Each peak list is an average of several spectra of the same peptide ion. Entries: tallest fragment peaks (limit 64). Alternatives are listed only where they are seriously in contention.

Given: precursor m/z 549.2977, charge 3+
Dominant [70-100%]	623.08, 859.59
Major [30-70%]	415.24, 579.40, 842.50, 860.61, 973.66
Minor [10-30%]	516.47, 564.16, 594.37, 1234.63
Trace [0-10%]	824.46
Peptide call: MQAASGQLQQSHL[+6.0201]LK
How sure: probable
Monoisotopic mass: 1644.8713 Da
Protein match: Large ribosomal subunit protein uL29 (rpmC, P0A7M6)
Protein positions: 30-44
Taxon: Escherichia coli
Matched peaks: y11 2+ = 623.08, y7 = 859.59, y10 2+ = 579.40, y7 isotope = 860.61, y4 = 516.47

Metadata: The sample under study is from Escherichia coli. Fragmentation was done with HCD. Fragments were measured at unit resolution, so match them within 0.5 m/z.